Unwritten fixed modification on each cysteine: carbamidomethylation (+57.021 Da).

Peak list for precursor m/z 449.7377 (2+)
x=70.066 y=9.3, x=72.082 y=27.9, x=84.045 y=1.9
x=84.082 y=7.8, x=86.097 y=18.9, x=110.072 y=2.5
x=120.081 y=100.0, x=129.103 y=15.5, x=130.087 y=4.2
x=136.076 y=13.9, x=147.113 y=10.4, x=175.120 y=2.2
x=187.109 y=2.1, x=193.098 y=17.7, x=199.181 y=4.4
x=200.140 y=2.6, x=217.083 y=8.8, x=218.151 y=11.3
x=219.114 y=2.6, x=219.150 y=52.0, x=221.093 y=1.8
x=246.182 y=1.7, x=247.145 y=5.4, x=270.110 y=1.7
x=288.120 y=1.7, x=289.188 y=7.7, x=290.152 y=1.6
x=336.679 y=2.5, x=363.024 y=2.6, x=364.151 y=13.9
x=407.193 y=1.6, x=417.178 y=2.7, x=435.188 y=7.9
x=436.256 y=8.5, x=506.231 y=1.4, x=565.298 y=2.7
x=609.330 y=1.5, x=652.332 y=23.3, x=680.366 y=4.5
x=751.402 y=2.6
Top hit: FVSEFAAK
Match probability: 99%
Molecular formula: C43H63N9O12
Calculated monoisotopic mass: 897.4596 Da
Intensity explained: 78%
Bond coverage: 7 of 7
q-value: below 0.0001
Labelled peaks:
x=70.066 y=9.3 = ?, x=72.082 y=27.9 = V immonium, x=84.045 y=1.9 = E-H2O immonium
x=84.082 y=7.8 = K-NH3 immonium, x=86.097 y=18.9 = ?, x=110.072 y=2.5 = ?
x=120.081 y=100.0 = F immonium, x=129.103 y=15.5 = y1-H2O, x=130.087 y=4.2 = y1-NH3
x=136.076 y=13.9 = ?, x=147.113 y=10.4 = y1, x=175.120 y=2.2 = ?
x=187.109 y=2.1 = int VS, x=193.098 y=17.7 = ?, x=199.181 y=4.4 = ?
x=200.140 y=2.6 = y2-H2O, x=217.083 y=8.8 = int SE, x=218.151 y=11.3 = y2
x=219.114 y=2.6 = int FA, x=219.150 y=52.0 = a2, x=221.093 y=1.8 = ?
x=246.182 y=1.7 = ?, x=247.145 y=5.4 = b2, x=270.110 y=1.7 = ?
x=288.120 y=1.7 = ?, x=289.188 y=7.7 = y3, x=290.152 y=1.6 = int FAA
x=336.679 y=2.5 = ?, x=363.024 y=2.6 = ?, x=364.151 y=13.9 = int SEF
x=407.193 y=1.6 = ?, x=417.178 y=2.7 = ?, x=435.188 y=7.9 = int SEFA
x=436.256 y=8.5 = y4, x=506.231 y=1.4 = ?, x=565.298 y=2.7 = y5
x=609.330 y=1.5 = ?, x=652.332 y=23.3 = y6, x=680.366 y=4.5 = ?
x=751.402 y=2.6 = y7

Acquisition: The sample is from Fusarium graminearum. Sample details: extract: stress granule-enriched fraction. The proteins had been digested by trypsin. Data acquired on Q Exactive.